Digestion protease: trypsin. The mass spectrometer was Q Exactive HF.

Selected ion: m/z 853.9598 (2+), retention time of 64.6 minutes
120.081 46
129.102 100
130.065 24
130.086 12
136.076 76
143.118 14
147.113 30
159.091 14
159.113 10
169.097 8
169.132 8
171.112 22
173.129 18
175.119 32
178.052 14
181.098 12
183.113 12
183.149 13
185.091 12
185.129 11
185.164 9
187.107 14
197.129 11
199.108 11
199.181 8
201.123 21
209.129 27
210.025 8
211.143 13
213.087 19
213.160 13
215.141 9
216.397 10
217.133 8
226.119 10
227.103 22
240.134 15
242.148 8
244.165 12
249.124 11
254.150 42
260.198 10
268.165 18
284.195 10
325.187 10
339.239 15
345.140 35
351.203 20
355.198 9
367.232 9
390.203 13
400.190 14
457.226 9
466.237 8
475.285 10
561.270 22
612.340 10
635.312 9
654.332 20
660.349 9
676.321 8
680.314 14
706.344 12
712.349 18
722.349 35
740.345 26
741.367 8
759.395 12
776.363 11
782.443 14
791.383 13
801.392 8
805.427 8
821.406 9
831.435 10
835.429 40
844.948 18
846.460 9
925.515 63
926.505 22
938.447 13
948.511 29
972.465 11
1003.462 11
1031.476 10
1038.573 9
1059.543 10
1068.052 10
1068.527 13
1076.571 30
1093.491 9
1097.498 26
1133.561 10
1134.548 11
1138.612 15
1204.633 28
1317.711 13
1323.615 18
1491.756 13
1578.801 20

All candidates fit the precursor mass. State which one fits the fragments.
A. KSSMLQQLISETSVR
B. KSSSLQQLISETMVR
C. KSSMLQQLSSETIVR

The answer is B. Count the b and y ions that match: 3 for A, 12 for B and 3 for C.

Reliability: 0.99
Annotation:
175.119 y1
199.108 b2-NH3
390.203 b4
635.312 y5
722.349 y6
759.395 b7
835.429 y7
844.948 precursor-H2O++
948.511 y8
1059.543 y9-NH3
1076.571 y9
1204.633 y10
1317.711 y11
1491.756 y13
1578.801 y14